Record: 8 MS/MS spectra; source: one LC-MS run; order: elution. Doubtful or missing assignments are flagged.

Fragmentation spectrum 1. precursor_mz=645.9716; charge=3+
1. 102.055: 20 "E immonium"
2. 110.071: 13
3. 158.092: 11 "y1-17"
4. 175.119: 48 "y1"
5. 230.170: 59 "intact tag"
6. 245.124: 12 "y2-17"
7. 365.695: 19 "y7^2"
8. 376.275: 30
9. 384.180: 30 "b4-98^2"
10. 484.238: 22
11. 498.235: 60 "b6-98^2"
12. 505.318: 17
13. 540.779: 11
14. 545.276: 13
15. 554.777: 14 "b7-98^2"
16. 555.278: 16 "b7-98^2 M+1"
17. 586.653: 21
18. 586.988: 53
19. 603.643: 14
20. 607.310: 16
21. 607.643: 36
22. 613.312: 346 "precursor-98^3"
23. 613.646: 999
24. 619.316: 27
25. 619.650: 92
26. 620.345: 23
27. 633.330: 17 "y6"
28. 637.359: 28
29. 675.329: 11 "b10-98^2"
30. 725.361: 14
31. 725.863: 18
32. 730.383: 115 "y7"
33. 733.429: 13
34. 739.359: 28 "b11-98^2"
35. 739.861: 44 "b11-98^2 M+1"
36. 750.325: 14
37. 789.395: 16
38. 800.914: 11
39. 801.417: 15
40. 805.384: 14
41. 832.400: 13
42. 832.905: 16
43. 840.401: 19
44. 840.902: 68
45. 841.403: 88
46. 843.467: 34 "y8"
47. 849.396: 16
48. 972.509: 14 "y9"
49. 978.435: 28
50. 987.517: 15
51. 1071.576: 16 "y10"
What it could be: {"(tmt)-YC(mmts)S(ph)RVEIPSGQVSR": "99%"}
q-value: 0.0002
Precursor neutral mass: 1934.893 Da

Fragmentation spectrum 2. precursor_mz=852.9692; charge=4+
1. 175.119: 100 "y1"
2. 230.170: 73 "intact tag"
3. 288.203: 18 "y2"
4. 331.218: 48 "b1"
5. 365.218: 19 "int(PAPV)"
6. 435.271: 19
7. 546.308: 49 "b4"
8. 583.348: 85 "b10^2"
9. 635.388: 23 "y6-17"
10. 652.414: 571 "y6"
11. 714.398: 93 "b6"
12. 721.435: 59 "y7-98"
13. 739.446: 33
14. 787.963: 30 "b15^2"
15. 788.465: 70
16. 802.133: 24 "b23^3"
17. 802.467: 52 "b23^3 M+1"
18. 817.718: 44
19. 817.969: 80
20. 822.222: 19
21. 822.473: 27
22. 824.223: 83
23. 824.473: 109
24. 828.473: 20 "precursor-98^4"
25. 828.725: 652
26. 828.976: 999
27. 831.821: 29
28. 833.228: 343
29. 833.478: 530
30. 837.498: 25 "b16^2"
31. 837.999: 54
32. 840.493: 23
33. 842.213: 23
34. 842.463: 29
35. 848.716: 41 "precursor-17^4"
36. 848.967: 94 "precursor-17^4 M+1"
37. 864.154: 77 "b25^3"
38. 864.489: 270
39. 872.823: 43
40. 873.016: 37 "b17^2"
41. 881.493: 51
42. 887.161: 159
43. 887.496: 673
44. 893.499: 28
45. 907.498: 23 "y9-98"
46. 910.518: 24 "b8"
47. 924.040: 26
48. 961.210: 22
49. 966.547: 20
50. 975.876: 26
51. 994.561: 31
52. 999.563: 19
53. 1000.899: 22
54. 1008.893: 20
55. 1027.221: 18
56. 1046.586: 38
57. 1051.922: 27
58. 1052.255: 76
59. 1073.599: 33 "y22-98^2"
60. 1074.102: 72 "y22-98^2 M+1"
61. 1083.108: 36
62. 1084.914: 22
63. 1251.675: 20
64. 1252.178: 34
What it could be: {"(tmt)-TTGGPAPVVRPAIAGVATTTSLRADS(ph)PPAVIR": "60%", "(tmt)-TTGGPAPVVRPAIAGVATTTS(ph)LRADSPPAVIR": "10%", "(tmt)-TTGGPAPVVRPAIAGVATTT(ph)SLRADSPPAVIR": "5%", "(tmt)-TTGGPAPVVRPAIAGVATT(ph)TSLRADSPPAVIR": "5%"}
Precursor neutral mass: 3407.848 Da

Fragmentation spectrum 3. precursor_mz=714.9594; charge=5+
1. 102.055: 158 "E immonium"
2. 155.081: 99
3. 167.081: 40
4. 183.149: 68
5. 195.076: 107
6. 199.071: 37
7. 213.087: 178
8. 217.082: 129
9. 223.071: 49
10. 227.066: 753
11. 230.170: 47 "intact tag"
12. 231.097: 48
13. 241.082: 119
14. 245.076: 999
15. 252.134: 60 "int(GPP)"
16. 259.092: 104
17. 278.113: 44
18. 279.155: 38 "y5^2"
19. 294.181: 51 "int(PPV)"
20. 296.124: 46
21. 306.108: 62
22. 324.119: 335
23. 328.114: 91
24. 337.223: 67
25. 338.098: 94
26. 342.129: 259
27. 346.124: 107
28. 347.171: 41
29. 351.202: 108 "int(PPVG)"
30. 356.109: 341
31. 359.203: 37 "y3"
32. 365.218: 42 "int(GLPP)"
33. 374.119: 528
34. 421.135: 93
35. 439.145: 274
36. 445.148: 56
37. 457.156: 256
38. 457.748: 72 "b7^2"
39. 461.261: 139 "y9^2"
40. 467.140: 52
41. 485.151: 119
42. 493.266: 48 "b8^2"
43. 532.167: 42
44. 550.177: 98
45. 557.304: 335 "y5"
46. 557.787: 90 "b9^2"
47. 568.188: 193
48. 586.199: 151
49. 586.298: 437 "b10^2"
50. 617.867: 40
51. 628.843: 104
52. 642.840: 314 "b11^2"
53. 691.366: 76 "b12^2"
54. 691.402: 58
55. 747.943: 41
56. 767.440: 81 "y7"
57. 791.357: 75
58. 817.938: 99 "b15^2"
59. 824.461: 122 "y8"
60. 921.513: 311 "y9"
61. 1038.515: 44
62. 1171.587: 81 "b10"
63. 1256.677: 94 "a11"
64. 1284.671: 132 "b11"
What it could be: {"(tmt)-RGSGTPEAEGLPPVGPPPC(mmts)PS(ph)PTLPGPLPTPSR": "70%", "(tmt)-RGSGTPEAEGLPPVGPPPC(mmts)PSPT(ph)LPGPLPTPSR": "20%"}
Precursor neutral mass: 3569.761 Da

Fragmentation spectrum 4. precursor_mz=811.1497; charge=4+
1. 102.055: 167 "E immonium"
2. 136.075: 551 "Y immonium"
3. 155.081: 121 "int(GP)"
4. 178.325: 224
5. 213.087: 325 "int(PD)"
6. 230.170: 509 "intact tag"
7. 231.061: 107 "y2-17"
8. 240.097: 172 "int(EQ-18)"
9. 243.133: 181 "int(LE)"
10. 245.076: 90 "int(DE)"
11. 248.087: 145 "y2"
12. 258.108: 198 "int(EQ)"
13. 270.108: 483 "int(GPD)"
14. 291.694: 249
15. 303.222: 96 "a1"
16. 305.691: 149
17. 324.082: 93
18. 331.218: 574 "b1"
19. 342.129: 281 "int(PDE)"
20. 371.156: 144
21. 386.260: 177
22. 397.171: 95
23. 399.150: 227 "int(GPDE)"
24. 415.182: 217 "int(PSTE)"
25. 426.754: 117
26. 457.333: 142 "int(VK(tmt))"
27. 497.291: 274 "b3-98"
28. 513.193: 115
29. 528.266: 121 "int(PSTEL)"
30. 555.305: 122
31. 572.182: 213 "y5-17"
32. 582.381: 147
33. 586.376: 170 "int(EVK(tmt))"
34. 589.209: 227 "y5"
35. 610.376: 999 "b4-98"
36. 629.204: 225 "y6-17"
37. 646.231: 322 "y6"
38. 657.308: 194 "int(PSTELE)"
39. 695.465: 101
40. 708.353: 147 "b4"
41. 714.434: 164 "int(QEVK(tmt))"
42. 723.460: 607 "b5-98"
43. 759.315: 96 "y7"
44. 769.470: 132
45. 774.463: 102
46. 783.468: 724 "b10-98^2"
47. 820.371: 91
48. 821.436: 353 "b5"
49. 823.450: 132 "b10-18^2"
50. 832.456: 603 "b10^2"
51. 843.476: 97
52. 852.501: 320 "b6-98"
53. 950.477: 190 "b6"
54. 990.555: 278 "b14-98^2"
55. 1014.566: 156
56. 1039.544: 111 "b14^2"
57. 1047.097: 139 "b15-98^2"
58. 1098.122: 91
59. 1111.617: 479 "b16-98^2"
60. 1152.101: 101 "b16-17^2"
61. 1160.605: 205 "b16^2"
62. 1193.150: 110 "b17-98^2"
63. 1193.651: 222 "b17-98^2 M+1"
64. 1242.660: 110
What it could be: {"(tmt)-TPS(ph)LLEQEVK(tmt)PSTELEYLGPDEND": "98%"}
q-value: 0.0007
Precursor neutral mass: 3240.570 Da

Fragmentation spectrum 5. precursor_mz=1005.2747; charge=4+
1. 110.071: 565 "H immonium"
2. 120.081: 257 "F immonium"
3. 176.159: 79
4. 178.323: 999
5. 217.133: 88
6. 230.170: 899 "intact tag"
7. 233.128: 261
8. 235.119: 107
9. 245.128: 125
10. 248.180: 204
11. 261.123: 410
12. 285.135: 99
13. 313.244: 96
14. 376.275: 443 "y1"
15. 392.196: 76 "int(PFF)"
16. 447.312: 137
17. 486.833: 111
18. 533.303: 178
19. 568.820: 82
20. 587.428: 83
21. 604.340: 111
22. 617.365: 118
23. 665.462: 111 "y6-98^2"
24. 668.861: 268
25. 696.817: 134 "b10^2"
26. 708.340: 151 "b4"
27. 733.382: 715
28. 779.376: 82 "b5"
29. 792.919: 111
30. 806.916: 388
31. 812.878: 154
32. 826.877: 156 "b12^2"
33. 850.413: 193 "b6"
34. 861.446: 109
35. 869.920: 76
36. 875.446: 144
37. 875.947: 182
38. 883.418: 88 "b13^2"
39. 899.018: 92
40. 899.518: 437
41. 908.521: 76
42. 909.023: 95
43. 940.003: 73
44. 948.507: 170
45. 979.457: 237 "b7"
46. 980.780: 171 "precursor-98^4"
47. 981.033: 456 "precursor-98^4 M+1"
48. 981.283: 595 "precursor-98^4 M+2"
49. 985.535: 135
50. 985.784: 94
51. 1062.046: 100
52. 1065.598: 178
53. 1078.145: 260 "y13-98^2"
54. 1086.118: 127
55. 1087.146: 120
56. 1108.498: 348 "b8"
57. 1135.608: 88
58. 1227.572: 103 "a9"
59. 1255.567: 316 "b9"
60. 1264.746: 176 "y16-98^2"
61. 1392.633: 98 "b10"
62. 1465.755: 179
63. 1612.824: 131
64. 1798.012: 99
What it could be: {"(tmt)-AYEDAAEEFHPYIPFFATFDS(ph)K(tmt)VAK(tmt)K(tmt)": "85%"}
Precursor neutral mass: 4017.070 Da

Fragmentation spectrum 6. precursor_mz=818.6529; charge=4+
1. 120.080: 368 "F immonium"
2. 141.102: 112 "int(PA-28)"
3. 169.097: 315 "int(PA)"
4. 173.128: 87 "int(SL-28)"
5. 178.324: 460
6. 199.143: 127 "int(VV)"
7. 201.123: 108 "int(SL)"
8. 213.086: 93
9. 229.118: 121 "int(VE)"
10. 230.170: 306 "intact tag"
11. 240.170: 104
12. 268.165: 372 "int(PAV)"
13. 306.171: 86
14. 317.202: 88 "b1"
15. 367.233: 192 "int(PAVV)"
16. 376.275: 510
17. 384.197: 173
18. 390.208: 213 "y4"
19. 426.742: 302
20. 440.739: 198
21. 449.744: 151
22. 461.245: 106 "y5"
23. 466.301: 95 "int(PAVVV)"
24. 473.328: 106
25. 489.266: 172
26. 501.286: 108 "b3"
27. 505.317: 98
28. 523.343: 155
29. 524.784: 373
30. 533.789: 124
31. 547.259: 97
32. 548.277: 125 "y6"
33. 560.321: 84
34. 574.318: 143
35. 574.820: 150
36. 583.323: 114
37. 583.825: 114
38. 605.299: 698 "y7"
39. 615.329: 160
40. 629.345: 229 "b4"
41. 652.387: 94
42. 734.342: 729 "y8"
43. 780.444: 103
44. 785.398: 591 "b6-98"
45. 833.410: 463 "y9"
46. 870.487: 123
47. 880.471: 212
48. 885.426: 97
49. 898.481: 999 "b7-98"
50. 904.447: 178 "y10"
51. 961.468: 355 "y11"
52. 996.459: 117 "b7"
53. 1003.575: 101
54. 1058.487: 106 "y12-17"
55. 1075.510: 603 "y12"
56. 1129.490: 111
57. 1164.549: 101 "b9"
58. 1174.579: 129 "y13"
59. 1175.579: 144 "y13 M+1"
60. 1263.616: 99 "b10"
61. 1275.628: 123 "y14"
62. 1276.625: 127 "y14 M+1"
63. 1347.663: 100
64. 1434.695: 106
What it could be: {"(tmt)-SPSQS(ph)SLPAVVVETFSATVNGAVEGSAGTGR": "75%", "(tmt)-SPSQSS(ph)LPAVVVETFSATVNGAVEGSAGTGR": "20%"}
Precursor neutral mass: 3270.582 Da

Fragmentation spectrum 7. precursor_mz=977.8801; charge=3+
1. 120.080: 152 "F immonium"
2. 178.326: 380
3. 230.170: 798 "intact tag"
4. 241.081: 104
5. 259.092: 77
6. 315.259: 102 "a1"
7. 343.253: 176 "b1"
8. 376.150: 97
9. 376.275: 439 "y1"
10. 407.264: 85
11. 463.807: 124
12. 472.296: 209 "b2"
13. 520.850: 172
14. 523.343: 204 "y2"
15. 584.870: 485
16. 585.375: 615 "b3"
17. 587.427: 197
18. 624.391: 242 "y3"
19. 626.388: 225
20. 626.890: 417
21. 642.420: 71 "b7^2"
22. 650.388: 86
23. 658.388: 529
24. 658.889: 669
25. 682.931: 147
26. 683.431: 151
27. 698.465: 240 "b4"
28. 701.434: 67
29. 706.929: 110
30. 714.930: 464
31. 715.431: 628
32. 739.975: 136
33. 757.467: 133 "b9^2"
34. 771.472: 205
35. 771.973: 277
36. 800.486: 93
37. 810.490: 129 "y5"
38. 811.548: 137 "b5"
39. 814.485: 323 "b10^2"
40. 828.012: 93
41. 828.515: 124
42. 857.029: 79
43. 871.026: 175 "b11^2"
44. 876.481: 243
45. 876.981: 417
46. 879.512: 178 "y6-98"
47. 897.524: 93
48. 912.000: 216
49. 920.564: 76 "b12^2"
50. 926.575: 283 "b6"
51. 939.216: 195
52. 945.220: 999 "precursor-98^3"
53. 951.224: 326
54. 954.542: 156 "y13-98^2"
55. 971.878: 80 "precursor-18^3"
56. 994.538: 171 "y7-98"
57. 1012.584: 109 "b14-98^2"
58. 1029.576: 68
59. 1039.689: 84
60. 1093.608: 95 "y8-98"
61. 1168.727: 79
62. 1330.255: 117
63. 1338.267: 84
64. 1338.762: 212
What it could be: {"(tmt)-LELLIDK(tmt)TENLVDS(ph)SVTFK(tmt)": "98%"}
Precursor neutral mass: 2930.618 Da

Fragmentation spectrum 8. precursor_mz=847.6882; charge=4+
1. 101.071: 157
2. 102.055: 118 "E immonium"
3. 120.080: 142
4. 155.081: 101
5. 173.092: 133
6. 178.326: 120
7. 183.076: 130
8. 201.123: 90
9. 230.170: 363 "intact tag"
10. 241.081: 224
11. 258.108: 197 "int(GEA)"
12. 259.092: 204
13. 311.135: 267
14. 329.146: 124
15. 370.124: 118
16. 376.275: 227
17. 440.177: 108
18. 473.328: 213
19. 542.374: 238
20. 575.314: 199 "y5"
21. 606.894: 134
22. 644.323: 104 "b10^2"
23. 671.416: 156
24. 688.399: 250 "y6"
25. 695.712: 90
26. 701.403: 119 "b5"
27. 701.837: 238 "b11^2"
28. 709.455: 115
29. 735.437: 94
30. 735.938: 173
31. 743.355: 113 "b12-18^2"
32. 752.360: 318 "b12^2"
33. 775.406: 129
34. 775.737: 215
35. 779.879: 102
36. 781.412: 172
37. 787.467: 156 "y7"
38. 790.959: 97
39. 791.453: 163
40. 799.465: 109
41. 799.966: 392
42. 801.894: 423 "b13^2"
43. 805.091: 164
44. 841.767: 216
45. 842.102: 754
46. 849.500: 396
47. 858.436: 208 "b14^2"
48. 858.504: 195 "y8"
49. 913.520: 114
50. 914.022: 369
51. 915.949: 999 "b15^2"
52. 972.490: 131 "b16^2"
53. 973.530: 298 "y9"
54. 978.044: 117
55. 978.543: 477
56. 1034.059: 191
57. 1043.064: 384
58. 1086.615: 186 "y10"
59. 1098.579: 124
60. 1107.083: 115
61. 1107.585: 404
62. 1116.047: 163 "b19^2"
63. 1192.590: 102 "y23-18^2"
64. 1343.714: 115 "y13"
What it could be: {"(tmt)-AVVSDERGEDDTVLDLTGEALDAVLTELGR": "99%"}
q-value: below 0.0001
Precursor neutral mass: 3386.724 Da

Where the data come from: Organism(s): Mus musculus. Experimental condition: strain: C57BL/6J; material: quadriceps muscle; extract: TiO2 phosphopeptide enrichment (acetyl-lysine flow-through); sex: female; mixed groups: young, aged, aged + Corylin, pooled reference. Peptides were produced with trypsin as the protease. Instrument = Orbitrap Fusion Lumos.